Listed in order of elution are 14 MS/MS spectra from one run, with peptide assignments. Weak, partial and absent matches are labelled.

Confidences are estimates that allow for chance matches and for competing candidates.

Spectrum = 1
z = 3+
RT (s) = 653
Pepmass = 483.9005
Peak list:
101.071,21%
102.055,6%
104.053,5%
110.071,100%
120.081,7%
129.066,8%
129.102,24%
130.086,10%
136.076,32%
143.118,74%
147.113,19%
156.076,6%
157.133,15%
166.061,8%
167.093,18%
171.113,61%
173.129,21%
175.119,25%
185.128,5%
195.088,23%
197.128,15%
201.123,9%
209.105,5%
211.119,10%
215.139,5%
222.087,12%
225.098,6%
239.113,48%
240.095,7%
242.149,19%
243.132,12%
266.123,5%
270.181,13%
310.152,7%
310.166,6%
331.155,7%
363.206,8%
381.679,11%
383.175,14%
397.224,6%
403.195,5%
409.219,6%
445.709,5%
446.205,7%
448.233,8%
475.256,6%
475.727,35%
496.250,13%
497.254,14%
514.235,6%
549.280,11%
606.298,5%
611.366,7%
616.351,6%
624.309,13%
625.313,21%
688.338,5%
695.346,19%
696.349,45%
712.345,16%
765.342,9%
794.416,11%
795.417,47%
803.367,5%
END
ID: THAISHDAGYHQL
Confidence in the match: 0.90
Next best: n/a
Order taken from the database: T1-H2, S5-H6, A8-G9, H11-L13
Identified fragments: immonium Q 101.071; immonium H 110.071; immonium Y 136.076; a2+ 211.119; b2+ 239.113; y2-H2O+ 242.149; y2-NH3+ 243.132; b3+ 310.152; b7++ 381.679; y3+ 397.224; HAIS internal 409.219; b9++ 445.709; y9++ 514.235; y11++ 606.298; y6+ 688.338; y7+ 803.367

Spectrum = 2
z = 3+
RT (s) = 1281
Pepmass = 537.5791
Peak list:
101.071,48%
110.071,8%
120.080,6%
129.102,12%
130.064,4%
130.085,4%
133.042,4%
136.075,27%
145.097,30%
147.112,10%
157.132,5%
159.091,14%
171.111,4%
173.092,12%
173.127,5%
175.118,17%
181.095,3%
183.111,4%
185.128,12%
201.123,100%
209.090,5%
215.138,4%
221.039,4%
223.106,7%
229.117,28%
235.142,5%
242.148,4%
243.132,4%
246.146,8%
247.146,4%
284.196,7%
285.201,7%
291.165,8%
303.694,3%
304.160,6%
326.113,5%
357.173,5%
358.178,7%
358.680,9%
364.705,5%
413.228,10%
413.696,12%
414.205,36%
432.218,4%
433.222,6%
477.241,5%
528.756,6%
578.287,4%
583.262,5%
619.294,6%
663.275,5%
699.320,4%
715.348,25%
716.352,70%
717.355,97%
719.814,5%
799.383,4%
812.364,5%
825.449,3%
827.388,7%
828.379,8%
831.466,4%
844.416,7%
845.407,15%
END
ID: TALC[Carbamidomethyl]HTDAYTWSGK
Confidence in the match: 0.85
Next best: n/a
Order taken from the database: T1-A2, C4-H5, T6-Y9, S12-G13
Identified fragments: immonium H 110.071; y1-H2O+ 129.102; y1-NH3+ 130.085; immonium C(cam) 133.042; immonium Y 136.075; a2+ 145.097; y1+ 147.112; immonium W 159.091; b2+ 173.092; y3+ 291.165; y4+ 477.241; y5+ 578.287; b5+ 583.262; y11++ 663.275; y12++ 719.814

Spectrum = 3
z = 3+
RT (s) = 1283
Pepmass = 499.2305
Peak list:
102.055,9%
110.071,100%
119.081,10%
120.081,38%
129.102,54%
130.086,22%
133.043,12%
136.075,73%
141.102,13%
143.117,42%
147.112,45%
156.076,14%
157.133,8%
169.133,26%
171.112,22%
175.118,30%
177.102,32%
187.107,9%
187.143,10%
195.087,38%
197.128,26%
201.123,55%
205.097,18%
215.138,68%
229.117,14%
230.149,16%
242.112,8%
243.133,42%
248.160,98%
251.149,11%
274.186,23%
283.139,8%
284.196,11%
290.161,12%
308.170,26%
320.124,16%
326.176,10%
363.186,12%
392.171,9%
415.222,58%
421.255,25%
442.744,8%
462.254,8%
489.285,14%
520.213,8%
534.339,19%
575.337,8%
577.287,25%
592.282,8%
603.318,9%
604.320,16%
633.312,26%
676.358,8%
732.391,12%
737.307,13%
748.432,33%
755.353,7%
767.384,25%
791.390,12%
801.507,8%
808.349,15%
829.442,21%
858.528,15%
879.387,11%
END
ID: IEITC[Carbamidomethyl]AAC[Carbamidomethyl]GGHLGH
Confidence in the match: 0.95
Next best: n/a
Order taken from the database: I1-E2, I3-T4, G9-H11, L12-G13
Identified fragments: immonium E 102.055; immonium H 110.071; immonium C(cam) 133.043; y1+ 156.076; y2-H2O+ 195.087; a2+ 215.138; b2+ 243.133; y3-H2O+ 308.170; y3+ 326.176; y10++ 520.213; y6+ 577.287; y7+ 737.307; y8+ 808.349; y9+ 879.387

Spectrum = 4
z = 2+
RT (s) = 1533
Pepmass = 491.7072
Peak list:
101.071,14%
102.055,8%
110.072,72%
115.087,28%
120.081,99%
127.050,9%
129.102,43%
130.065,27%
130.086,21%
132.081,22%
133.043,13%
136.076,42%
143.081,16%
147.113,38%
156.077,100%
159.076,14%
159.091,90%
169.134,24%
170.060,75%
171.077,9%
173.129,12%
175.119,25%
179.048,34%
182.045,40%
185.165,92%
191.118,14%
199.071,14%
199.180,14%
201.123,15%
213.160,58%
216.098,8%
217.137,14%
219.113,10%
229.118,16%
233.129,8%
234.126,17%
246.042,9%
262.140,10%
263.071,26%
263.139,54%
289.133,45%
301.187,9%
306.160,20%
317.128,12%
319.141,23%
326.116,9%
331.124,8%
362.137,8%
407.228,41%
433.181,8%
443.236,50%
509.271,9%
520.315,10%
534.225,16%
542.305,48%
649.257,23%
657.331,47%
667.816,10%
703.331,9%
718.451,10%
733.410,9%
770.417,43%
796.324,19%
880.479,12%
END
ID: WFDTNYH
Confidence in the match: 0.95
Next best: n/a
Order taken from the database: none
Identified fragments: immonium H 110.072; immonium F 120.081; immonium Y 136.076; y1+ 156.077; immonium W 159.091; a2+ 306.160; y2+ 319.141; DTN internal 331.124; y3+ 433.181; y4+ 534.225; y5+ 649.257; y6+ 796.324

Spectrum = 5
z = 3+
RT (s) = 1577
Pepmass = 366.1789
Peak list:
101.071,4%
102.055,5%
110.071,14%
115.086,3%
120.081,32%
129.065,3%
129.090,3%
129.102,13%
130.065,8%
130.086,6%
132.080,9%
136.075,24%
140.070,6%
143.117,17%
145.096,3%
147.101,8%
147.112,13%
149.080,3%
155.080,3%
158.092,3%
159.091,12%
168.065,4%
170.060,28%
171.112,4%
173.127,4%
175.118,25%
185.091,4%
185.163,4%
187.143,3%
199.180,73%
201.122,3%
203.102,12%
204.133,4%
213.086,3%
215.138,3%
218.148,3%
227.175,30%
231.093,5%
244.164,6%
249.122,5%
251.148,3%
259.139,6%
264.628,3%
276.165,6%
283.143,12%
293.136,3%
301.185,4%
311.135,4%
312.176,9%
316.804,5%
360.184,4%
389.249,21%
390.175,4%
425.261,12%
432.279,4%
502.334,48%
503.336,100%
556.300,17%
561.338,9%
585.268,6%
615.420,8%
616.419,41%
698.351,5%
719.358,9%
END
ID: TEFYMLHR
Confidence in the match: 0.90
Next best: n/a
Order taken from the database: T1-E2
Identified fragments: immonium E 102.055; immonium H 110.071; immonium F 120.081; immonium Y 136.075; y1-NH3+ 158.092; y1+ 175.118; a2+ 203.102; b2-H2O+ 213.086; b2+ 231.093; y2+ 312.176; y5++ 360.184; y3+ 425.261; y4+ 556.300; y5+ 719.358

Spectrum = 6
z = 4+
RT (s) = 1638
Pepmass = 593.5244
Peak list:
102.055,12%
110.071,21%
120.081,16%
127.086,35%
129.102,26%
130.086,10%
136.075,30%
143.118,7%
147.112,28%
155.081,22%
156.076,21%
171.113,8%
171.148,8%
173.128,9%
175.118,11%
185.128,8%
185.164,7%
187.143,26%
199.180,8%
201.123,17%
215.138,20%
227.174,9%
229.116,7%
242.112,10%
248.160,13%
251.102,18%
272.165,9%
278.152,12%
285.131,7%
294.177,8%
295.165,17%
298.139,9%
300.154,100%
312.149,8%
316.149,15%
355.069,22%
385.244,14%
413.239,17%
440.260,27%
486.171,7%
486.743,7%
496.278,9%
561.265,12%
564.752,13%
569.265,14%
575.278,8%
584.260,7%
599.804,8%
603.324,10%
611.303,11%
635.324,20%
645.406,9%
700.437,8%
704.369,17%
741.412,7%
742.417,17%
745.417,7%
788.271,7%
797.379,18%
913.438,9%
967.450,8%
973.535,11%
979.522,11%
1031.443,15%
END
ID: HFDGSEDNSLAATLSEKPSQTH
Confidence in the match: 0.90
Next best: n/a
From protein: Trifunctional UDP-glucose 4,6-dehydratase/UDP-4-keto-6-deoxy-D-glucose 3,5-epimerase/UDP-4-keto-L-rhamnose-reductase RHM1 (RHM1, Q9SYM5) | Protein positions: 347-368 | Taxon: Arabidopsis thaliana | Order taken from the database: H1-F2, D3-D7, N8-L10, A12-L14, S15-K17, P18-T21
Identified fragments: immonium E 102.055; immonium H 110.071; immonium F 120.081; y1+ 156.076; b2+ 285.131; b9-H2O++ 486.171; y5+ 569.265; y11++ 599.804; y12++ 635.324; b7+ 788.271; y8+ 913.438

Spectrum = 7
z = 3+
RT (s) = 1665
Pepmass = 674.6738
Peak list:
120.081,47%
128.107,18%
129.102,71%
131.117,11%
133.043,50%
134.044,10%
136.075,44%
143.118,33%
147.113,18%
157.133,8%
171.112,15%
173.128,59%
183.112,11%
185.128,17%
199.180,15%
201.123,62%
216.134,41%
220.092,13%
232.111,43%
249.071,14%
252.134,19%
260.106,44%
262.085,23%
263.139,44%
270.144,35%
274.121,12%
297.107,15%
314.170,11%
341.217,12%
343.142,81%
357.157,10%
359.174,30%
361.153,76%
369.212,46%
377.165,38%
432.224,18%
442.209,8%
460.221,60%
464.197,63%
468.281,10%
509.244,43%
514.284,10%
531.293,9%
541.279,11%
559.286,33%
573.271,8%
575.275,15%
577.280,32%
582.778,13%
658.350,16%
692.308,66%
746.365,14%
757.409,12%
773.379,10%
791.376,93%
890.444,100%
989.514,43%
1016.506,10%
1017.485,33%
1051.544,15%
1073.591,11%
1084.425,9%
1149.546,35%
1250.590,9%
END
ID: AVTLKPC[Carbamidomethyl]YDGGIDGGEVAAK at M+1
Confidence in the match: 0.60
Next best: n/a
Identified fragments: y1-H2O+ 129.102; immonium C(cam) 133.043; immonium C(cam) iso1 134.044; immonium Y 136.075; a2+ 143.118; y1+ 147.113; b2+ 171.112; y2-NH3+ 201.123; b11-NH3++ 573.271; y8+ 746.365

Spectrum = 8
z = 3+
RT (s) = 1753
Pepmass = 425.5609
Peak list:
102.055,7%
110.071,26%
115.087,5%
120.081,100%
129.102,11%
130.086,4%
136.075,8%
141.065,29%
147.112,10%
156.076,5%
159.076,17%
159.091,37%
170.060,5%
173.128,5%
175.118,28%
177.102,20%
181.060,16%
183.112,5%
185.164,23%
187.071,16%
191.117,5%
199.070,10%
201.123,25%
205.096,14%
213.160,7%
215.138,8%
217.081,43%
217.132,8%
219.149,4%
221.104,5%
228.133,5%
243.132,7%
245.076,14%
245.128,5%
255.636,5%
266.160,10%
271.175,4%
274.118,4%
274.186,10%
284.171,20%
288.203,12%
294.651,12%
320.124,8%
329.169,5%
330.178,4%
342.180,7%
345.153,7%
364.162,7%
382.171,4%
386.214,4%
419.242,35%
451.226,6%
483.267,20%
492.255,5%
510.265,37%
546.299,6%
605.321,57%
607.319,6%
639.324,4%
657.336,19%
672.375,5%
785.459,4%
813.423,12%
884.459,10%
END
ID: PFVTFHNSLGR
Confidence in the match: 0.35
Next best: n/a
Identified fragments: immonium H 110.071; immonium F 120.081; y1+ 175.118; a2+ 217.132; b2+ 245.128; y6++ 342.180; y5+ 546.299

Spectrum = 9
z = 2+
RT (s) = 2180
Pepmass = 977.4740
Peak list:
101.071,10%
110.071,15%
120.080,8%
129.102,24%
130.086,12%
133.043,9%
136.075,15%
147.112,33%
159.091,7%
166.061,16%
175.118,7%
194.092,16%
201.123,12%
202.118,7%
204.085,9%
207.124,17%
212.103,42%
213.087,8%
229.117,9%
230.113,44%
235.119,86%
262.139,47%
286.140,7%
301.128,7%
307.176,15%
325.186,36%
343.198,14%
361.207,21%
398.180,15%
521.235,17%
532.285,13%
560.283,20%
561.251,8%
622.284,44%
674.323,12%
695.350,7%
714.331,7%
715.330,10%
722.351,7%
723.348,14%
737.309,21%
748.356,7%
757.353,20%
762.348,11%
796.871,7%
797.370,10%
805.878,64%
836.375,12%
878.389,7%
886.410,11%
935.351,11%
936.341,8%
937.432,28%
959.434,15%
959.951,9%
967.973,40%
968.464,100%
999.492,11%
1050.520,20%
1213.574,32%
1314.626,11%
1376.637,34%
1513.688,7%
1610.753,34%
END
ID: QTIPHYYLTVDTC[Carbamidomethyl]VDK at M+1
Confidence in the match: 0.99
Next best: n/a
Order taken from the database: Q1-T2
Identified fragments: a1+ 101.071; immonium H 110.071; y1-H2O+ 129.102; y1-NH3+ 130.086; immonium C(cam) 133.043; immonium Y 136.075; y1+ 147.112; TV internal 201.123; a2+ 202.118; PH-CO internal 207.124; b2-H2O+ 212.103; b2-NH3+ 213.087; b2+ 230.113; PH internal 235.119; y2+ 262.139; HY internal 301.128; b3-H2O+ 325.186; b3+ 343.198; y3+ 361.207; PHY internal 398.180; y4+ 521.235; b5-NH3+ 560.283; y5+ 622.284; PHYYL internal 674.323; b6-H2O+ 722.351; b6-NH3+ 723.348; y6+ 737.309; y12-H2O++ 748.356; y12++ 757.353; b13++ 796.871; y13-NH3++ 797.370; y13++ 805.878; y7+ 836.375; b7-NH3+ 886.410; y8+ 937.432; parent-H2O++ 967.973; parent-NH3++ 968.464; b8-NH3+ 999.492; y9+ 1050.520; y10+ 1213.574; b11-NH3+ 1314.626; y11+ 1376.637; y12+ 1513.688; y13+ 1610.753

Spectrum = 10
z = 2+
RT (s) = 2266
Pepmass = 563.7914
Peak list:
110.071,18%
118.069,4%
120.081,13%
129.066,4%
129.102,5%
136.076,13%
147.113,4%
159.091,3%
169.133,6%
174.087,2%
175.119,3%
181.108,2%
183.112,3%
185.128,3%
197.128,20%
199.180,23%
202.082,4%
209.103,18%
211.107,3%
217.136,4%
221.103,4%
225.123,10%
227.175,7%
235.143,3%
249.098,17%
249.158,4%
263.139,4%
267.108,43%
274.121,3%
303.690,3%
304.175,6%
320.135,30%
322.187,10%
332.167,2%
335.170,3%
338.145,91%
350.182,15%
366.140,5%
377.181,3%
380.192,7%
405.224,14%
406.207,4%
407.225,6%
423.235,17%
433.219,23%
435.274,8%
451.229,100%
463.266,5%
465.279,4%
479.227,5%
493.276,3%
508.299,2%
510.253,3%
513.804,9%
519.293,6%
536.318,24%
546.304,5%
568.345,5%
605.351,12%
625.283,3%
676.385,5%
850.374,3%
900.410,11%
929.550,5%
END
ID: LIFQDFSEK
Confidence in the match: 0.70
Next best: n/a
Identified fragments: immonium F 120.081; y1-H2O+ 129.102; y1+ 147.113; a2+ 199.180; b2+ 227.175; y4+ 510.253; y5+ 625.283; y7+ 900.410

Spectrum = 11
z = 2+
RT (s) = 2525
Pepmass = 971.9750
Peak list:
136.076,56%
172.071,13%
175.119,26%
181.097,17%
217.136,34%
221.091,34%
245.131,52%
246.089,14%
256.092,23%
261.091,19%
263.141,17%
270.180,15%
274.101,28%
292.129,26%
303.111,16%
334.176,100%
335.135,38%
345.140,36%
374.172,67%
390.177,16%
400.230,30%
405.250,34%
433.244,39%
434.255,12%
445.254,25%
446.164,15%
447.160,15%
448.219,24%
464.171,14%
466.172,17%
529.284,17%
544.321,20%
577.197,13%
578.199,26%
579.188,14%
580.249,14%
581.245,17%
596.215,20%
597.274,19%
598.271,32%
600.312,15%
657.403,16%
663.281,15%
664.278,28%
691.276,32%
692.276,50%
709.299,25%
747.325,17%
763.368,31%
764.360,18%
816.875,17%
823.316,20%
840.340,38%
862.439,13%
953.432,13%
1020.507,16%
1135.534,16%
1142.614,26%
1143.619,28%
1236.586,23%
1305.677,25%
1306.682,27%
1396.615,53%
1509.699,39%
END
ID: DSAAYQYGDDVVIVAAQR at M+2
Confidence in the match: 0.90
Next best: n/a
From protein: 3-ketoacyl-CoA thiolase 1, peroxisomal (KAT1, Q8LF48) | Protein positions: 34-51 | Taxon: Arabidopsis thaliana | Order taken from the database: D1-A3, Y5-Q6, G8-V12, A15-Q17
Identified fragments: immonium Y 136.076; y1+ 175.119; b3-H2O+ 256.092; b3+ 274.101; b4+ 345.140; y4+ 445.254; y5+ 544.321; y6+ 657.403; y11+ 1142.614; y11+ iso1 1143.619; y12+ 1305.677; y12+ iso1 1306.682
Looks chimeric with: YGLVIC[Carbamidomethyl]TDSAVYAEGPAR [z=2] - b2+ 221.091; b3+ 334.176; y4+ 400.230; b4+ 433.244; y6+ 600.312; y7+ 763.368; y8+ 862.439; y10+ 1020.507; y11+ 1135.534; y12+ 1236.586; y13+ 1396.615; y14+ 1509.699

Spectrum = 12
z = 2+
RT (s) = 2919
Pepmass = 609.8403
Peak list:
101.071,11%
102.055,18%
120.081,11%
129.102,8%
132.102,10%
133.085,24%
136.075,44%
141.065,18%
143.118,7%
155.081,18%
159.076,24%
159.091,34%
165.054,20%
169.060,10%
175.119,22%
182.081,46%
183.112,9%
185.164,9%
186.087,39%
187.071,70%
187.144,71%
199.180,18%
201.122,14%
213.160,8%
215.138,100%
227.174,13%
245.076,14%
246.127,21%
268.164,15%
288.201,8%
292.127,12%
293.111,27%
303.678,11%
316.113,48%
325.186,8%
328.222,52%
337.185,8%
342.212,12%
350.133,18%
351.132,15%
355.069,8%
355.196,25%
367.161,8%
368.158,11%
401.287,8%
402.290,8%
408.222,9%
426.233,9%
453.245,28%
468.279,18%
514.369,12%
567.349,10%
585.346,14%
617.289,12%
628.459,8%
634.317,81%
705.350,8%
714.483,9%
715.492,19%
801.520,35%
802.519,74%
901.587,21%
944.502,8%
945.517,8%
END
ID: TLLVSAPGLGQY
Confidence in the match: 0.99
Next best: n/a
Order taken from the database: T1-L2, V4-S5, P7-L9, G10-Q11
Identified fragments: immonium Q 101.071; immonium Y 136.075; y1+ 182.081; a2+ 187.144; b2+ 215.138; PGL internal 268.164; y2-H2O+ 292.127; y2-NH3+ 293.111; PGLG internal 325.186; b3+ 328.222; y3-NH3+ 350.133; VSAP internal 355.196; y3+ 367.161; PGLGQ internal 453.245; b6-H2O+ 567.349; y6-NH3+ 617.289; y6+ 634.317; y7+ 705.350

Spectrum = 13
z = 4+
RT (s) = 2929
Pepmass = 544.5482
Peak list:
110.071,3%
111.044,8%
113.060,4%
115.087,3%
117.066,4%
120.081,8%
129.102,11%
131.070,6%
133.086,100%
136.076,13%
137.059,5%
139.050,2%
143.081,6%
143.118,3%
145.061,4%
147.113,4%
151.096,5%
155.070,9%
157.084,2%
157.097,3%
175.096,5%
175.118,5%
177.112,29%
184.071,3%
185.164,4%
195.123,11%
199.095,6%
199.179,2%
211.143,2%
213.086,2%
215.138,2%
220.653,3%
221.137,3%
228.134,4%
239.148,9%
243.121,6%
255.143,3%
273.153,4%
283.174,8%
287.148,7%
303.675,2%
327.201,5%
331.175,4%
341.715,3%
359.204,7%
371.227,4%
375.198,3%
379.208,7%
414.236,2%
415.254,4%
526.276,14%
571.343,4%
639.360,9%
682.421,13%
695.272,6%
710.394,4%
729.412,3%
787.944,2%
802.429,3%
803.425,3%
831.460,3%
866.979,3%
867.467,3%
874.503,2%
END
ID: GSGVAAASTYLQHHIPLIPSR
Confidence in the match: 0.90
Next best: n/a
Order taken from the database: G1-S2, G3-A6, T9-I15, P16-I18, P19-S20
Identified fragments: immonium H 110.071; a2+ 117.066; immonium Y 136.076; b2+ 145.061; y1+ 175.118; b3-H2O+ 184.071; y4-NH3++ 228.134; y6++ 341.715; y3+ 359.204; y6+ 682.421; y13++ 787.944; y14++ 831.460; y15++ 866.979

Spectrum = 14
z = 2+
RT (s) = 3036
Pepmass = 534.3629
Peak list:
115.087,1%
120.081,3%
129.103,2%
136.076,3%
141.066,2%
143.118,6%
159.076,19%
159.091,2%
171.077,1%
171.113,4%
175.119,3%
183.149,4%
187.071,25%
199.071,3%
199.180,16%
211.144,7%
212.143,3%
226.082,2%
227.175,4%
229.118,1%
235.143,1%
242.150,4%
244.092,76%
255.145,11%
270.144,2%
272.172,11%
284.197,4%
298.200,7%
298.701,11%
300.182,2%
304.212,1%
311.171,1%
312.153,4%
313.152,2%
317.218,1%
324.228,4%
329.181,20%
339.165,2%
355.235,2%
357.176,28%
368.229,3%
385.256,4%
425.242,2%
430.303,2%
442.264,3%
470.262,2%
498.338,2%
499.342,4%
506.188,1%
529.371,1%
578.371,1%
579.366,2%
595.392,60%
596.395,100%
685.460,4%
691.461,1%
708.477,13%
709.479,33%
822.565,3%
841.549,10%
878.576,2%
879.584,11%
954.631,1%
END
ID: IIGVGVVLGLK
Confidence in the match: 0.90
Next best: n/a
Order taken from the database: G5-V6, G9-K11
Identified fragments: y1-H2O+ 129.103; a2+ 199.180; b2+ 227.175; b3+ 284.197; y3+ 317.218; y4+ 430.303; y5+ 529.371; y7+ 685.460; y9+ 841.549; y10+ 954.631

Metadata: Sample from Arabidopsis thaliana. The proteins were cleaved with trypsin. Instrument: LTQ (fragmentation by HCD).